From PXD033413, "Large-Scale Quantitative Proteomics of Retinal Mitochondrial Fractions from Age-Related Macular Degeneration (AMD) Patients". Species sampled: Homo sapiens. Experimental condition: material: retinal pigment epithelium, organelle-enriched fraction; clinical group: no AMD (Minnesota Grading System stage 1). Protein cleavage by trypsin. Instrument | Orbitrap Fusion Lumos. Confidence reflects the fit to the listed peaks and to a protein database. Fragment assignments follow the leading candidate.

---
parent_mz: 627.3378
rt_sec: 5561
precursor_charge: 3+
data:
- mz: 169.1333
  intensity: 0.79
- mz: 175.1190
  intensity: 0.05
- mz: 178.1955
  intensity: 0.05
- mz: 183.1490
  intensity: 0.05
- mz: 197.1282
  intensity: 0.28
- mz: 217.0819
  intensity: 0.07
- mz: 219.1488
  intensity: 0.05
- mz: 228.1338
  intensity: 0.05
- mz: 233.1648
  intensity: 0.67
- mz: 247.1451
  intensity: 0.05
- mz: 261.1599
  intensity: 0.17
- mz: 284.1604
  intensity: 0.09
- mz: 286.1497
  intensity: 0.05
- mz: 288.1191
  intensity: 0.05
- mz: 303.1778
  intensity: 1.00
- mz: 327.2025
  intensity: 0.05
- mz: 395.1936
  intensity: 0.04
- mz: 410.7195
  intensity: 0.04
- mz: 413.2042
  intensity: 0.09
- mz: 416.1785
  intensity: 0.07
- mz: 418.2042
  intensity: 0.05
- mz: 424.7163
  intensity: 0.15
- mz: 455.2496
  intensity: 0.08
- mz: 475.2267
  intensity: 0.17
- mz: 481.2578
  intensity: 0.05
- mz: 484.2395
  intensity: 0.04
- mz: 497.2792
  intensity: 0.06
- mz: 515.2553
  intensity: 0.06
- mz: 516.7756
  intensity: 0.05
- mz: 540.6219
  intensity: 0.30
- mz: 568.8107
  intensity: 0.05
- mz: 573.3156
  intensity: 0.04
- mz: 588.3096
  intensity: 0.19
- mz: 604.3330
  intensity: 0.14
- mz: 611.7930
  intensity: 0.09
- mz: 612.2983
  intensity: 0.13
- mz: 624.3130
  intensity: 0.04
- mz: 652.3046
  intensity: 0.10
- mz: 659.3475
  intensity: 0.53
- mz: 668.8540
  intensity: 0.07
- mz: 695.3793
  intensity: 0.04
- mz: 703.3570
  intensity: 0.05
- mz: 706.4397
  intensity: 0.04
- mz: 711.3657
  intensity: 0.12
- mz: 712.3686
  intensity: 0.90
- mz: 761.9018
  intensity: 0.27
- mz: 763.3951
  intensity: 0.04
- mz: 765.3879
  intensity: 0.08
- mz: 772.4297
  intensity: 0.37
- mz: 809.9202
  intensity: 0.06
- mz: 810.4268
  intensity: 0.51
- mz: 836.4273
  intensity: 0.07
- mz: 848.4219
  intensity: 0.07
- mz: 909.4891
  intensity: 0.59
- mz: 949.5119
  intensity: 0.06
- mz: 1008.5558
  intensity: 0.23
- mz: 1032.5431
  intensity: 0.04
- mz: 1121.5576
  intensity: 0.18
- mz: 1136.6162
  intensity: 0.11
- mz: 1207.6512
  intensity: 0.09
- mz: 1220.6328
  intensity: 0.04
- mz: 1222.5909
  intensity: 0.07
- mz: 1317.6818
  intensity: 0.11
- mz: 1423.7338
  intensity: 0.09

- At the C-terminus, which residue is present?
  Arginine (R).

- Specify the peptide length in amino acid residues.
  The peptide has 17 residues.

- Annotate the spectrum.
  {"169.1333": "int. PV-CO", "175.1190": "y_1", "197.1282": "int. PV", "217.0819": "int. SE", "228.1338": "int. QV", "233.1648": "a_2", "261.1599": "b_2", "284.1604": "int. PVS", "286.1497": "y_2-NH3", "288.1191": "int. SEA", "303.1778": "y_2", "413.2042": "int. PVSE", "416.1785": "int. SEAQ", "418.2042": "y_3", "455.2496": "y_8++", "475.2267": "y_4", "484.2395": "int. PVSEA", "540.6219": "y_15+++", "568.8107": "y_10++", "588.3096": "y_5", "604.3330": "y_11++", "612.2983": "int. PVSEAQ", "659.3475": "y_6", "668.8540": "y_12++", "703.3570": "y_13-H2O++", "712.3686": "y_13++", "761.9018": "y_14++", "772.4297": "y_7", "810.4268": "y_15++", "909.4891": "y_8", "1008.5558": "y_9", "1136.6162": "y_10", "1207.6512": "y_11", "1423.7338": "y_13"}

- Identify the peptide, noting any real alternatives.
  LFPVSEAQVHLALGDQR [0.99]